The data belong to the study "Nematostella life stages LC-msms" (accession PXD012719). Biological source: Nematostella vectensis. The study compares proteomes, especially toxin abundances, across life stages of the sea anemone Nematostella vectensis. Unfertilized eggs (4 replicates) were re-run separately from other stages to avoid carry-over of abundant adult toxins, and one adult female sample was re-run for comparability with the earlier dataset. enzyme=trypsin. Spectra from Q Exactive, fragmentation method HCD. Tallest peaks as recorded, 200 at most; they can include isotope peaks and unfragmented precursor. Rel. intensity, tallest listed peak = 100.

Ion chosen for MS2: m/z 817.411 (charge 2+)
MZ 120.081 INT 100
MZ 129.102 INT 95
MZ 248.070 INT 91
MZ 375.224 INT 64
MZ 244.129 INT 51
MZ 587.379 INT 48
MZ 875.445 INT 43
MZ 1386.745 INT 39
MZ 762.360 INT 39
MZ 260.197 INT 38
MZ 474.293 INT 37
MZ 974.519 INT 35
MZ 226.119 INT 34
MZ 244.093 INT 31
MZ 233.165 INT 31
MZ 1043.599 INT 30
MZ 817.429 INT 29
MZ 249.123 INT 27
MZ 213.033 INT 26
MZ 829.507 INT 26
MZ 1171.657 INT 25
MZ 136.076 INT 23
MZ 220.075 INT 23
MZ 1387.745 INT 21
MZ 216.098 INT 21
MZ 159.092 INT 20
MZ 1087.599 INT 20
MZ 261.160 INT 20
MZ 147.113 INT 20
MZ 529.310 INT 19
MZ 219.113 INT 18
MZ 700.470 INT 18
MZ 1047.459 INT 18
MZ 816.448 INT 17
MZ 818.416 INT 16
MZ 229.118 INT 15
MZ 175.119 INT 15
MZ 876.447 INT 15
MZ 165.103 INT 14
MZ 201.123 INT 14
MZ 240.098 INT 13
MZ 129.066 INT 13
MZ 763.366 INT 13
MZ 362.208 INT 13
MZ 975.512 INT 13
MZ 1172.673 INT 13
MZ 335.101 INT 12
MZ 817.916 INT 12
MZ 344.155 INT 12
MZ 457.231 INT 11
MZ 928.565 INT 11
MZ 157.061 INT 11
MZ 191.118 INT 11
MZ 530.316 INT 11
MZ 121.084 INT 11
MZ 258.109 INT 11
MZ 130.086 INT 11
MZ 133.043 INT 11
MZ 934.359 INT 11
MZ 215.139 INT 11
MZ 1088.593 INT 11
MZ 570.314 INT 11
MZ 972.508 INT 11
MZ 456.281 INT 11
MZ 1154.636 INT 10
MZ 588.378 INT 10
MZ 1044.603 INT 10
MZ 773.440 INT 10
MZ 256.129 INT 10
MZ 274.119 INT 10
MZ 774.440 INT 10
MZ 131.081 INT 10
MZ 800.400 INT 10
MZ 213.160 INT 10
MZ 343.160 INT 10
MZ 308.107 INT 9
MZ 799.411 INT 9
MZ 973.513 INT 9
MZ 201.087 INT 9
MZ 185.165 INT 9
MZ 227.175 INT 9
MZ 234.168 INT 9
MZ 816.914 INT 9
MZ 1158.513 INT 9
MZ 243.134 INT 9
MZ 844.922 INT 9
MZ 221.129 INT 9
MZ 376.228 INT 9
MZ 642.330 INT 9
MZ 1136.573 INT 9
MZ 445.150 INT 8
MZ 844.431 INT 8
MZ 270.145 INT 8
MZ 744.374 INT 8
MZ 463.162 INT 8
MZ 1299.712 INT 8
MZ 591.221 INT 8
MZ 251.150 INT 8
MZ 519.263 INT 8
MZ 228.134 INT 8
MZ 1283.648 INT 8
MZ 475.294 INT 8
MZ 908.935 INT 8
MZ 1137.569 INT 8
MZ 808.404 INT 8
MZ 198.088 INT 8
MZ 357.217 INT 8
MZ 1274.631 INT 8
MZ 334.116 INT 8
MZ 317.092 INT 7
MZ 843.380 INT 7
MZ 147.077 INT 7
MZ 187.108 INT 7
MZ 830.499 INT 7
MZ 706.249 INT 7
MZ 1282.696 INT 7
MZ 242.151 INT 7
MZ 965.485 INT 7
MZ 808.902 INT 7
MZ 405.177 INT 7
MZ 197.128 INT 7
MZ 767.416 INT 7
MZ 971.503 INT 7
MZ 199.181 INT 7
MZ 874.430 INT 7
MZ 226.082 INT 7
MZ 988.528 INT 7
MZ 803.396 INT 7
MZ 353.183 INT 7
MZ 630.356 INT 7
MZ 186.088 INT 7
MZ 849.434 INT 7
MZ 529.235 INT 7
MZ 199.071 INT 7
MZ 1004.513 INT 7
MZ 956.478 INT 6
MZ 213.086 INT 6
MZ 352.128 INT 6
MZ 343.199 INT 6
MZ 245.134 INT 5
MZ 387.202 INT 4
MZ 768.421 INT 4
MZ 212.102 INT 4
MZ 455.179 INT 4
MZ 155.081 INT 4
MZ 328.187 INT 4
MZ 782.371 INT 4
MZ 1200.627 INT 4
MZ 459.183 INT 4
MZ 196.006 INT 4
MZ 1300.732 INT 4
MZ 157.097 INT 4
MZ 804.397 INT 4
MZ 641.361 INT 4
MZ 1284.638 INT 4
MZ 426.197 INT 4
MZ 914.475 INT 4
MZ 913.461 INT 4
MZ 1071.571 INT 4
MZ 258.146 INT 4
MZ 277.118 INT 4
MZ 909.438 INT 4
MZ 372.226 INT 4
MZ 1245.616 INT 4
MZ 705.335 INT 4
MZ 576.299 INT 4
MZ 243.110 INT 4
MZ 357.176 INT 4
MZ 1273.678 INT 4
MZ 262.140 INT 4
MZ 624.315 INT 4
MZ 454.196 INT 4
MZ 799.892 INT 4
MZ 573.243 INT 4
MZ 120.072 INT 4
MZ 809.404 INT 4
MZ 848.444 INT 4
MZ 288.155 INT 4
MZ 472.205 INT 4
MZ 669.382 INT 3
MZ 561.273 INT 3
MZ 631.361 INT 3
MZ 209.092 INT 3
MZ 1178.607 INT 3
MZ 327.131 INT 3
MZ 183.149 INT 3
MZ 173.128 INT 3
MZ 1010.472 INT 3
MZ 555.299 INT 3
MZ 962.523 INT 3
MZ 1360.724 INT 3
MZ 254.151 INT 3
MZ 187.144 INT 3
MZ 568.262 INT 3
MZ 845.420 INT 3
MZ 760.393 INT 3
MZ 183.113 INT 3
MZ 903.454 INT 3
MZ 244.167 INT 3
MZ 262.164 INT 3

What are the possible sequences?
1. SC[Carbamidomethyl]SQQDVEILVDKL: secure

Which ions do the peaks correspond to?
133.043 is imm C(cam), 220.075 is a2, 248.070 is b2, 260.197 is y2, 317.092 is b3-H2O, 328.187 is LVD internal, 335.101 is b3, 343.160 is QDV internal, 343.199 is VDK internal, 344.155 is SQQ internal, 357.217 is y3-H2O, 375.224 is y3, 376.228 is y3 M+1, 445.150 is b4-H2O, 456.281 is y4-H2O, 457.231 is DVEI internal, 459.183 is SQQD internal, 463.162 is b4, 472.205 is QDVE internal, 474.293 is y4, 475.294 is y4 M+1, 587.379 is y5, 588.378 is y5 M+1, 591.221 is b5, 641.361 is y11-H2O^2, 700.470 is y6, 706.249 is b6, 808.404 is precursor-H2O^2, 808.902 is precursor-H2O^2 M+1, 809.404 is precursor-H2O^2 M+2, 829.507 is y7, 928.565 is y8, 934.359 is b8, 1043.599 is y9, 1044.603 is y9 M+1, 1047.459 is b9, 1154.636 is y10-NH3, 1171.657 is y10, 1282.696 is y11-NH3, 1299.712 is y11, 1386.745 is y12, 1387.745 is y12 M+1

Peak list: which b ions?
b2, b3, b4, b5, b6, b8 and b9.

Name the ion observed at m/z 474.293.
At m/z 474.293: y4, corresponding to the last 4 residues (VDKL), charge 1+.